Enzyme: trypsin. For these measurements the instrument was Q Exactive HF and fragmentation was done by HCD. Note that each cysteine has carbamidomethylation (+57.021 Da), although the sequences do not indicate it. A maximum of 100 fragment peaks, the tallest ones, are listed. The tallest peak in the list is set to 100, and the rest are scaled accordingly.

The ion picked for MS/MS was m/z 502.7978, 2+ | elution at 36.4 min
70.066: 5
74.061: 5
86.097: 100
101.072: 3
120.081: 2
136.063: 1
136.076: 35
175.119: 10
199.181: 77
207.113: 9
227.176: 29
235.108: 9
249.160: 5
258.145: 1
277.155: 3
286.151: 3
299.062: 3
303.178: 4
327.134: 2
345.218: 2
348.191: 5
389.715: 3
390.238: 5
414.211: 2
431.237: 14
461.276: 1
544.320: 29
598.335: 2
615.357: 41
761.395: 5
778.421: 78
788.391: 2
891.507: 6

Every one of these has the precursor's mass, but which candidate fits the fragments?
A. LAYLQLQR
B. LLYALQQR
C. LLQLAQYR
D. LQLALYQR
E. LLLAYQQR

B - LLYALQQR.

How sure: almost certain
Peak identities: 86.097 Imm-L/I; 101.072 Imm-Q; 136.076 Imm-Y; 175.119 y_1; 199.181 a_2; 207.113 internal-YA-CO; 227.176 b_2; 235.108 internal-YA; 249.160 internal-LY-CO; 277.155 internal-LY; 286.151 y_2-NH3; 303.178 y_2; 348.191 internal-LYA; 389.715 y_6++; 390.238 b_3; 414.211 y_3-NH3; 431.237 y_3; 461.276 b_4; 544.320 y_4; 598.335 y_5-NH3; 615.357 y_5; 761.395 y_6-NH3; 778.421 y_6; 891.507 y_7